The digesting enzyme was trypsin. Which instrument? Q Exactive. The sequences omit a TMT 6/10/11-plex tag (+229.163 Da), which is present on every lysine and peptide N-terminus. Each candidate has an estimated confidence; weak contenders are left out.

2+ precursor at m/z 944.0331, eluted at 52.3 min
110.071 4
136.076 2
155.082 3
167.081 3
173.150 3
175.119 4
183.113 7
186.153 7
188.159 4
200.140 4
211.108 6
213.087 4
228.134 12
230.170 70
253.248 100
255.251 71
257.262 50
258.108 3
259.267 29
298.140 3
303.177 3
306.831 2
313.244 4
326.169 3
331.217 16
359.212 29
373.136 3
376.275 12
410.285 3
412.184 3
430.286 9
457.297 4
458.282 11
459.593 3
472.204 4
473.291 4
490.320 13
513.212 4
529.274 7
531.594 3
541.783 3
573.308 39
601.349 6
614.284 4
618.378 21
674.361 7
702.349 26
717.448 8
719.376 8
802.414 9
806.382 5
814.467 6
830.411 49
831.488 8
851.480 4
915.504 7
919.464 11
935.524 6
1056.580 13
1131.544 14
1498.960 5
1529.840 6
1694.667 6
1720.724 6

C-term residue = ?
Lysine, written K.

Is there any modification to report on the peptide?
No modification to report.

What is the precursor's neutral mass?
1886.052 Da, from (m/z − 1.00728) × 2.

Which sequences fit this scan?
EVDEQIINVQNK
Confidence: secure
Close rivals: none close

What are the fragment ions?
376.275 y1 +K, 490.320 y2 +N, 618.378 y3 +Q, 717.448 y4 +V, 831.488 y5 +N, 359.212 b1 +E, 458.282 b2 +V, 573.308 b3 +D, 702.349 b4 +E, 830.411 b5 +Q, 1056.580 b7 +II, 473.291 y2-NH3, 601.349 y3-NH3, 814.467 y5-NH3, 331.217 a1, 430.286 a2, 674.361 a4, 802.414 a5, 935.524 p-NH3++, 373.136 int(DEQ), 472.204 int(VDEQ), 230.170 tag ion

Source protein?
Tubulin beta chain (KIW84_050429, A0A9D4WJQ0, Pisum sativum), residues 327 to 338.